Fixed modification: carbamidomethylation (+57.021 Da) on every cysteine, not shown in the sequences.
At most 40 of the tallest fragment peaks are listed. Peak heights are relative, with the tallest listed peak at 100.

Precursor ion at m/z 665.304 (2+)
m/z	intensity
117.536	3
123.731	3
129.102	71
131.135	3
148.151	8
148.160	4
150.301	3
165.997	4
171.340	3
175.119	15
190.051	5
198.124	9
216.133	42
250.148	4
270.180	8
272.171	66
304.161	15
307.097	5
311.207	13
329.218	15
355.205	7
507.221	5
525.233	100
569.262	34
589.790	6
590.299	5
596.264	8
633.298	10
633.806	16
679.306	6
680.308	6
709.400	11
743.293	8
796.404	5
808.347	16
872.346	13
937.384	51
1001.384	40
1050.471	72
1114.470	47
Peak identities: 175.119 is y1, 198.124 is b2-18, 216.133 is b2, 304.161 is y2, 311.207 is b3-18, 329.218 is b3, 596.264 is y4, 679.306 is y5-64, 743.293 is y5, 808.347 is y6-64, 872.346 is y6, 937.384 is y7-64, 1001.384 is y7, 1050.471 is y8-64, 1114.470 is y8
Likeliest peptide: SKLEEM(+15.99)YEER
Certainty: confident, 99%
PTMs: oxidation on M6 | Calculated mass: 1328.5918 Da | Explained intensity: 48% | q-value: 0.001

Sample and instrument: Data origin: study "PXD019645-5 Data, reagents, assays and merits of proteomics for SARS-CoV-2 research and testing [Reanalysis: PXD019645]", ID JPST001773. Peptides were produced with trypsin as the protease. Spectra from Orbitrap Fusion Lumos.